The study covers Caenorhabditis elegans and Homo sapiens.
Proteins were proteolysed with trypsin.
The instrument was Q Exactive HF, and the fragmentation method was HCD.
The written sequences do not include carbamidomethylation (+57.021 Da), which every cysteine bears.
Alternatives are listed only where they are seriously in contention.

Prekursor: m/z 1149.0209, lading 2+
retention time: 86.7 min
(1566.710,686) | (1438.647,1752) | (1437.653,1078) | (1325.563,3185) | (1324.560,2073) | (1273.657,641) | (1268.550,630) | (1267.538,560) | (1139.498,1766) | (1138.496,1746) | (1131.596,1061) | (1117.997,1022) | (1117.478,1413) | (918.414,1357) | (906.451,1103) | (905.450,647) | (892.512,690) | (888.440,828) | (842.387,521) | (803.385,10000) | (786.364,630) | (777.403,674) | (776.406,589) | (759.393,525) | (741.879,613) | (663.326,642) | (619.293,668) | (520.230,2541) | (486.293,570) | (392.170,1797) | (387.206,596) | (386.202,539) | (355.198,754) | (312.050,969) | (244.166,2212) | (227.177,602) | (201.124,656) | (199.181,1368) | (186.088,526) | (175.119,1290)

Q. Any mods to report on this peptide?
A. No, there is none to report.

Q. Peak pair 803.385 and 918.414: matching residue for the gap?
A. The residue matching the gap of 115.029 is aspartate (D), residue mass 115.027.

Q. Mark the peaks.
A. y1 at 175.119; y3 at 392.170; y4 at 520.230; y5 at 619.293; y7 at 803.385; y8 at 918.414; y10 at 1138.496; y11 at 1267.538; y12 at 1324.560; y13 at 1437.653; b2 at 227.177; y7-NH3 at 786.364; b8-H2O at 842.387; a2 at 199.181; int. QG at 186.088; int. IS at 201.124; y10 13C at 1139.498; y11 13C at 1268.550; y12 13C at 1325.563; y13 13C at 1438.647

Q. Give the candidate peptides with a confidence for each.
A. LISSGNCQLGEGYDPSVQGCR
Conf.: 99%

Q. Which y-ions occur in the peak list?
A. y1, y3, y4, y5, y7, y8, y10, y11, y12 and y13.

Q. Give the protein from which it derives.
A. Chitin-binding domain protein cbd-1 (cbd-1, O45599, Caenorhabditis elegans), residues 910 to 930.